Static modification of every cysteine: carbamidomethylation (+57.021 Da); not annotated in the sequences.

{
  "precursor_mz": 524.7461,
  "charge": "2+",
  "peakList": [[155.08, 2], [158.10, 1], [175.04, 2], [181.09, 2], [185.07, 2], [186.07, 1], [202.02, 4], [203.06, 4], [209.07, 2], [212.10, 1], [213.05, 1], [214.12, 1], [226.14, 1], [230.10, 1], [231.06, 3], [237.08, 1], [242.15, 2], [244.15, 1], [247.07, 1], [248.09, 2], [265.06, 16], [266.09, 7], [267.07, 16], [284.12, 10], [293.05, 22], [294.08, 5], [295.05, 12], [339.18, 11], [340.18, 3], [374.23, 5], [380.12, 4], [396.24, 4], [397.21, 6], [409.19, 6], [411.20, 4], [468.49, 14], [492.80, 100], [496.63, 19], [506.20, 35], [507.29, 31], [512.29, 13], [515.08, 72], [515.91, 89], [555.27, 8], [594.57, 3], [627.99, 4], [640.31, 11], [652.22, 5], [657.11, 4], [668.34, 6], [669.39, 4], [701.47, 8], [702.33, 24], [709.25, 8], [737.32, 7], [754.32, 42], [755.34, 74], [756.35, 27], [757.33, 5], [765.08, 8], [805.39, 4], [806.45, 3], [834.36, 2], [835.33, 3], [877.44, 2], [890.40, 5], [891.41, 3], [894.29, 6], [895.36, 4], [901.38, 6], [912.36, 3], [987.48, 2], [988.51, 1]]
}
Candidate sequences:
1. M[+15.9949]FNQDIEK[+8.0142] | very high, 99%
Modifications: oxidation on M1 and a heavy SILAC label on K8
Formula: C38[13C]6H69N9[15N]2O16S
Monoisotopic mass: 1047.4786 Da
Mass error: -1.0 ppm
Matched intensity: 28%
Bonds covered: 7 of 7
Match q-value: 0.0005
Source protein: Interferon-induced GTP-binding protein Mx2 (MX2, P20592)
Location: 428-435
Measured neutral mass: 1047.478 Da
Fragment assignments: 155.08 -> y(1) | 284.12 -> y(2) | 397.21 -> y(3) | 512.29 -> y(4) | 640.31 -> y(5) | 754.32 -> y(6) | 901.38 -> y(7) | 295.05 -> b(2) | 409.19 -> b(3) | 652.22 -> b(5) | 894.29 -> b(7) | 380.12 -> y(3)-NH3 | 877.44 -> b(7)-NH3 | 267.07 -> a(2) or y(2)-NH3 | 515.91 -> precursor-H2O 2+ | 895.36 -> b(7) 13C

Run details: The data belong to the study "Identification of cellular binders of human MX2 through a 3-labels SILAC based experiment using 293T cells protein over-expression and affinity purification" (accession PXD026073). Organism: Homo sapiens. The digestion used trypsin. MS instrument: LTQ Orbitrap Velos. Fragment m/z values are accurate only to about 0.5.